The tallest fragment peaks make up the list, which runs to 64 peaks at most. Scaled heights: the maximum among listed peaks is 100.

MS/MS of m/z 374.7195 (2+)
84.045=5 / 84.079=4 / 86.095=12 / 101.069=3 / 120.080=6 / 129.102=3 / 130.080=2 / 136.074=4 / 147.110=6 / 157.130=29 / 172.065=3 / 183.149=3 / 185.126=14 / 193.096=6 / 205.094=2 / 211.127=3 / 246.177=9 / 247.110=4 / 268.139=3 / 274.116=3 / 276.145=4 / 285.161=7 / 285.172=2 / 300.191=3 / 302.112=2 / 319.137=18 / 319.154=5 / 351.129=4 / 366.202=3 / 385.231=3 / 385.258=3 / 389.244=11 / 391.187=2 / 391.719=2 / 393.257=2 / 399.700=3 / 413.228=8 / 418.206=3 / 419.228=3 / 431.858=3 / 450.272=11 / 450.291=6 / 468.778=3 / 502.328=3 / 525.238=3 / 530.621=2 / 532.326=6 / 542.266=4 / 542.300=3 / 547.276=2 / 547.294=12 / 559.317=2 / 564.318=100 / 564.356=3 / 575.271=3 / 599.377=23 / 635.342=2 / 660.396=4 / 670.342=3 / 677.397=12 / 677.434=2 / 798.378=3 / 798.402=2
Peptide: ALNGFVK
Certainty: 99%
Mods: none
Calculated mass: 747.4279 Da
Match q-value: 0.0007
From protein: Alpha-aminoadipic semialdehyde synthase, mitochondrial (AASS, Q9UDR5)
Protein positions: 733-739
Organism: Homo sapiens
Precursor neutral mass: 747.424 Da
Order not fixed by the main ion series: none
Labelled peaks:
  147.110 y(1)
  246.177 y(2)
  393.257 y(3)
  450.272 y(4)
  564.318 y(5)
  677.397 y(6)
  185.126 b(2)
  129.102 y(1)-H2O
  547.294 y(5)-NH3
  366.202 precursor-NH3++
  418.206 internal NGFV
  86.095 immonium L/I
  120.080 immonium F

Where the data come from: Sample organism: Homo sapiens. The sample: material: induced pluripotent stem cells; strain: 32R1-P32. Enzyme used for proteolysis: trypsin. What were the spectra measured on? TripleTOF 5600.